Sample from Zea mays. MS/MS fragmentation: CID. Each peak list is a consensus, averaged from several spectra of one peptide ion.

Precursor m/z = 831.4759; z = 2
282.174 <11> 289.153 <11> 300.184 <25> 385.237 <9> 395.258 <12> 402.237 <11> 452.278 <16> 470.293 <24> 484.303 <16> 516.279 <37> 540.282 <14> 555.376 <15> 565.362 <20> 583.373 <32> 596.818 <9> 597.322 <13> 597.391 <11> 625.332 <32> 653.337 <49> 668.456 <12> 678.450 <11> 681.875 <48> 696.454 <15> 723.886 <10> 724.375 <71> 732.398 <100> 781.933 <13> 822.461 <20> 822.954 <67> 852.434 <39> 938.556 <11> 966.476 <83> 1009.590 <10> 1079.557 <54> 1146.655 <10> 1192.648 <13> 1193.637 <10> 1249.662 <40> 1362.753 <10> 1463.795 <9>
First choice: VVTLGLLNQAHNLNR 99%
Modified residues: none; Explained intensity: 96%; Bond coverage: 13 of 14
Fragment matches: y2 = 289.153; y3 = 402.237; y4 = 516.279; y5 = 653.337; y6 = 724.375; y7 = 852.434; y8 = 966.476; y9 = 1079.557; y9(2+) = 540.282; y10 = 1192.648; y10(2+) = 596.818; y11 = 1249.662; y11(2+) = 625.332; y12 = 1362.753; y12(2+) = 681.875; y13 = 1463.795; y13(2+) = 732.398; y14(2+) = 781.933; b3 = 300.184; b5 = 470.293; b6 = 583.373; b7 = 696.454; b9 = 938.556; b10 = 1009.590; b11 = 1146.655; y13-NH3(2+) = 723.886; b3-H2O = 282.174; b4-H2O = 395.258; b5-H2O = 452.278; b6-H2O = 565.362; b7-H2O = 678.450; a6 = 555.376; a7 = 668.456; p-H2O(2+) = 822.461; p-NH3(2+) = 822.954; TLGL internal = 385.237; y10 iso1 = 1193.637